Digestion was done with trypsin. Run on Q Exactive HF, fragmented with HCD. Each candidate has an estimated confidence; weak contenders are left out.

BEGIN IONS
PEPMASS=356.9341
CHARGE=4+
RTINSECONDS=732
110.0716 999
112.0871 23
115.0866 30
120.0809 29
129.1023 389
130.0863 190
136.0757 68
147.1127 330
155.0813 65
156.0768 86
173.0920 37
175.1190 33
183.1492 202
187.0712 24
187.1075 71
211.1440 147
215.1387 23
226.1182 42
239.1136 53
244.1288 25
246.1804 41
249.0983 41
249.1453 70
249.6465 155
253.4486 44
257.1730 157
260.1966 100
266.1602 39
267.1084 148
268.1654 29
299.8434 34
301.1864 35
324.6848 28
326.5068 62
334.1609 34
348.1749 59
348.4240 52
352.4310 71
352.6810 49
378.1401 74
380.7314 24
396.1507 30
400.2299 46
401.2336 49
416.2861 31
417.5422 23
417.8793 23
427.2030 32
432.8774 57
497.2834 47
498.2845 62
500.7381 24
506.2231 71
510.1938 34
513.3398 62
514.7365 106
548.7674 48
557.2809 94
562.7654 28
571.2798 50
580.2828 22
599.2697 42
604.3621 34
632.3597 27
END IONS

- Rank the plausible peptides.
  HEENHRPQLHK
ID confidence: firm

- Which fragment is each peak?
  y1 147.1127
b2 267.1084
b3 396.1507
b4 510.1938
b8 2+ 514.7365
b9 2+ 571.2798
y1-H2O 129.1023
y1-NH3 130.0863
y2-H2O 266.1602
b2-H2O 249.0983
b3-H2O 378.1401
b8-NH3 2+ 506.2231
b9-NH3 2+ 562.7654
a2 239.1136
precursor-H2O 4+ 352.4310
precursor-NH3 4+ 352.6810
internal PQ 226.1182
imm(H) 110.0716
imm(R-NH3) 112.0871

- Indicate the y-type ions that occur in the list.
  y1.

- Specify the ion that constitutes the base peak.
  It is imm(H) at m/z 110.0716: the immonium ion of histidine.